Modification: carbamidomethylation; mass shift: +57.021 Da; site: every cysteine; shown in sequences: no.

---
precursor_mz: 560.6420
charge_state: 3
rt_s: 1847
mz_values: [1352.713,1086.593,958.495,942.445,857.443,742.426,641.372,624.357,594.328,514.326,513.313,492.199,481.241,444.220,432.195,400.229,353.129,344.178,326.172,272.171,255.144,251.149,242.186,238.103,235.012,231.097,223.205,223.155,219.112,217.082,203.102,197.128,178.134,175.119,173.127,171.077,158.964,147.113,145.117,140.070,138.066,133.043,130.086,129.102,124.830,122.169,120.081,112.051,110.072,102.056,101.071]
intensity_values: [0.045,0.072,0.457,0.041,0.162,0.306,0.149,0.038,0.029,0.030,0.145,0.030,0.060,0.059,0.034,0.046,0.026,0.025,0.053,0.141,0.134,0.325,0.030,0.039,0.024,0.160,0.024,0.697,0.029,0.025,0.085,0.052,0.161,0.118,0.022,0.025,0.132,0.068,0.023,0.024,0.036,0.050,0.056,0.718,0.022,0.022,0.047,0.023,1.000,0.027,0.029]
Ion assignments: Imm-H = 110.072; a2 = 223.155; y8 = 958.495; b2 = 251.149; y6 = 742.426; y7 = 857.443; int TE = 231.097; y5 = 641.372; y4 = 513.313; y2 = 272.171; y2-NH3 = 255.144; y1 = 175.119; int TE-CO = 203.102; y9 = 1086.593; b4 = 481.241; y3 = 400.229; int LK = 242.186; b5 = 594.328; Imm-Q = 101.071; Imm-E = 102.056; int TD = 217.082
Plausible peptides: {"HITELKTDTQLQPR": "99%"}
Mods: none
Theoretical neutral mass: 1678.9002 Da
Mass error: +2.3 ppm
Share of listed intensity explained: 68%
Backbone bonds with an ion: 11 of 13
Protein: DNA-directed RNA polymerase subunit beta' (rpoC, A0AAE6M8H3)
Position in protein: 1077-1090
Residues whose order the peaks leave open: H1-I2, T3-E4

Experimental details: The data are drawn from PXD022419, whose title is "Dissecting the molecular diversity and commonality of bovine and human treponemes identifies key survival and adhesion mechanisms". Protease for the digest: trypsin. Measured on Q Exactive.